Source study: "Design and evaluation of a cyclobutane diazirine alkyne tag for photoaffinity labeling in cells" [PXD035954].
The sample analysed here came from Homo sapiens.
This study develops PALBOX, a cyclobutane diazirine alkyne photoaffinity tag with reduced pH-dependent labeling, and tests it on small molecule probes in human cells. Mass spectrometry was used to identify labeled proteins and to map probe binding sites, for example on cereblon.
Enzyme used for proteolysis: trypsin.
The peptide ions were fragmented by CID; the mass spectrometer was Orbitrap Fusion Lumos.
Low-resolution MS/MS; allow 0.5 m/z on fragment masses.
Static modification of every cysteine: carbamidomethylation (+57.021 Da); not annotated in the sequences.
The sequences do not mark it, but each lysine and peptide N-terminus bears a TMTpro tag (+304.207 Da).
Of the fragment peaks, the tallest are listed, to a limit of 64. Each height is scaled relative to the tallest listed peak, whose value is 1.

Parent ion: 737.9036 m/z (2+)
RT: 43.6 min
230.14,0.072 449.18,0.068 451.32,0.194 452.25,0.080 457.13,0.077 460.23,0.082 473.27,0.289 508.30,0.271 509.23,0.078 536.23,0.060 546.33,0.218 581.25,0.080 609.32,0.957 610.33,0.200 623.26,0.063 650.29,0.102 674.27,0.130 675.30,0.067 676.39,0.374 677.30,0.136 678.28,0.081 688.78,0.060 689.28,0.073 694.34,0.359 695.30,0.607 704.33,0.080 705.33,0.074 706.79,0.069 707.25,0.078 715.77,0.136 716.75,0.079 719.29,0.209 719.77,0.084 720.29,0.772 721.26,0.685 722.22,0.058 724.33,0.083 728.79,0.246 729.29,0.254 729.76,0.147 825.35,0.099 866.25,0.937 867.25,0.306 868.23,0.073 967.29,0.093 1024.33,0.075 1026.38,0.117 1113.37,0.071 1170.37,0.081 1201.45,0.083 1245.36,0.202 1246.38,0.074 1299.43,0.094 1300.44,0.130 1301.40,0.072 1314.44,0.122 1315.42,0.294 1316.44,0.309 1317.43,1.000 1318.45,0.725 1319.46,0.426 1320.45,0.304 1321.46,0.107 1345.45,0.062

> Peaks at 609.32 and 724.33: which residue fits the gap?
The step is 115.01; aspartate (D) has residue mass 115.03 and matches it.

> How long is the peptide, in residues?
9 residues in total.

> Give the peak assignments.
| m/z | ion |
|---|---|
| 451.32 | y1 |
| 609.32 | y3 |
| 724.33 | y4 |
| 825.35 | y5 |
| 1026.38 | y7 |
| 1113.37 | y8 |
| 449.18 | b2 |
| 536.23 | b3 |
| 650.29 | b4 |
| 866.25 | b6 |
| 967.29 | b7 |
| 1024.33 | b8 |
| 707.25 | y4-NH3 |
| 508.30 | y2 or a3 |
| 728.79 | precursor-H2O++ |
| 452.25 | y1 M+1 |
| 610.33 | y3 M+1 |
| 867.25 | b6 M+1 |

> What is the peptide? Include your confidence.
GSSNTDTGK - near certain

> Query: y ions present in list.
y1, y3, y4, y5, y7 and y8.